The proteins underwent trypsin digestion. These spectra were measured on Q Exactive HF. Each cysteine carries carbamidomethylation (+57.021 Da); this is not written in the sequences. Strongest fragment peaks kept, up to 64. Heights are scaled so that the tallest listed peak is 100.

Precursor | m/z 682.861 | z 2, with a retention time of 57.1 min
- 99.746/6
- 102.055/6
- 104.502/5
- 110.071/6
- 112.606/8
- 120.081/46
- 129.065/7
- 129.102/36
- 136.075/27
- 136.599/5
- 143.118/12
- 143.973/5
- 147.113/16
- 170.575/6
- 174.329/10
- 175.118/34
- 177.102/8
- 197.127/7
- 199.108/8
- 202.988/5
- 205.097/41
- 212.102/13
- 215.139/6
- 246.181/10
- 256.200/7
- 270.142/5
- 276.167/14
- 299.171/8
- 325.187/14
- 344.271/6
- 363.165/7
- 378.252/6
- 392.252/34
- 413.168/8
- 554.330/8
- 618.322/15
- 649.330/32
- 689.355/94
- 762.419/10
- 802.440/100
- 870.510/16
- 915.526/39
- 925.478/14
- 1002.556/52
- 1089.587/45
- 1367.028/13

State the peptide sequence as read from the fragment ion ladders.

The precursor has m/z 682.861 and charge 2+, which gives a neutral mass of 1363.707 Da.

y series read C-terminus first; origin at water plus a proton (19.018):
y1 175.118: +156.100 = R
y2 276.167: +101.049 = T
y? 618.322: +342.155 = residues left unassigned
y? 689.355: +71.033 = A
y? 802.440: +113.085 = L/I
y? 915.526: +113.086 = L/I
y? 1002.556: +87.030 = S
y? 1089.587: +87.031 = S
Remainder from the last y ion to MH+: 275.13 = a gap (could be F + Q, or K + M(+15.99), in either order)

b ladder (N-terminus first), start = proton (1.007):
b2 205.097: +204.090 = a gap (could be F + G, in either order)
b4 363.165: +158.068 = a gap (could be A + S, or G + T, in either order)

Between the cleavages of b 205.097 and y 1089.587, by the precursor mass: 71.04 = A

So far the sequence reads {204.090}ASSLLA{342.155}TR, with masses in place of the unread parts. Any L could be I.

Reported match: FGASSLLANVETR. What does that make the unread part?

204.090 = FG (calculated 204.090)
342.155 = NVE (calculated 342.154)
The whole peptide comes to 1363.710 Da, against 1363.707 measured.

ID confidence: very strong
Fragment ions: 802.440 [y7], 689.355 [y6], 1002.556 [y9], 120.081 [imm(F)], 1089.587 [y10], 205.097 [b2], 915.526 [y8], 175.118 [y1], 618.322 [y5], 276.167 [y2], 177.102 [a2], 299.171 [LAN internal], 363.165 [b4], 129.065 [GA internal], 102.055 [imm(E)]